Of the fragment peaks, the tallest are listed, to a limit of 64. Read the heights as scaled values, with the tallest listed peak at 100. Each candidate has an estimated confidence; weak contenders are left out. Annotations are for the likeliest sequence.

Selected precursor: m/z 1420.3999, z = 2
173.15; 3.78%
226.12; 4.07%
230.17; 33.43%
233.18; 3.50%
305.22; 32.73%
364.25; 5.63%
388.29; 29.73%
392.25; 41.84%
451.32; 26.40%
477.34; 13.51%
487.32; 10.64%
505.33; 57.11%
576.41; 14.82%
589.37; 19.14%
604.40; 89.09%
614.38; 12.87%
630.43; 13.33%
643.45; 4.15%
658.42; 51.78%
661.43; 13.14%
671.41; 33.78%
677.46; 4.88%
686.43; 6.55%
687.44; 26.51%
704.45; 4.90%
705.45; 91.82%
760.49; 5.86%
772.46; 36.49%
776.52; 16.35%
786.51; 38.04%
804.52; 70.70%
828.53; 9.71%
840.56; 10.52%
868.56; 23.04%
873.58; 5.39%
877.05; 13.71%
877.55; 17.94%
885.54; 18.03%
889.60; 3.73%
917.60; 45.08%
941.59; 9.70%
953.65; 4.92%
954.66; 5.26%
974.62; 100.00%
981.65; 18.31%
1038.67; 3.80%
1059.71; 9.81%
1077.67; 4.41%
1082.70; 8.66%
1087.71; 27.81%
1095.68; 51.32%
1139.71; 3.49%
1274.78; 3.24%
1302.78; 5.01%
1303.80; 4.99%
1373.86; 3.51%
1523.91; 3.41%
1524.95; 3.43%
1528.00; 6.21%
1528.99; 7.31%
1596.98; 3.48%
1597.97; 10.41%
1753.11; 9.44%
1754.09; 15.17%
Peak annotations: 451.32 y1, 614.38 y2, 671.41 y3, 772.46 y4, 885.54 y5, 1095.68 y7, 828.53 y9(2+), 1753.11 y10, 877.05 y10(2+), 392.25 b1, 505.33 b2, 604.40 b3, 705.45 b4, 804.52 b5, 917.60 b6, 974.62 b7, 1087.71 b8, 1077.67 y7-H2O, 487.32 b2-H2O, 687.44 b4-H2O, 786.51 b5-H2O, 364.25 a1, 477.34 a2, 576.41 a3, 677.46 a4, 776.52 a5, 889.60 a6, 1059.71 a8, 226.12 PQ internal, 643.45 K[+304.2071]PI internal, 658.42 PQK[+304.2071] internal, 868.56 PQK[+304.2071]PI internal, 981.65 PQK[+304.2071]PII internal, 305.22 tag ion, 877.55 y10(2+)+i
Top candidate: [+304.2071]-SLVTVLGIPQK[+304.2071]PIITGYK[+304.2071] (very strong, 99%)
PTMs: a TMTpro tag on the N-terminus, a TMTpro tag on K11 and a TMTpro tag on K18 | Formula: C115[13C]21H230N24[15N]6O33 | Calculated mass: 2838.7768 Da | Precursor error: +3.0 ppm | From protein: Cell adhesion molecule 3 (Cadm3, Q99N28) | Position in protein: 120-137 | Organism: Mus musculus | Measured neutral mass: 2838.785 Da

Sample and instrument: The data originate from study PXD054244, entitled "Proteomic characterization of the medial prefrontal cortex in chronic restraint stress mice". This one is from Mus musculus. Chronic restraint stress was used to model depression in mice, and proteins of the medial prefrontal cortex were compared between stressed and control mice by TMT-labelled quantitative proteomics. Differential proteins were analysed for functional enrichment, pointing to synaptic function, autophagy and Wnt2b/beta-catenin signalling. The sample: material: medial prefrontal cortex. Protein digestion was performed with trypsin. The mass spectrometer was Orbitrap Fusion Lumos.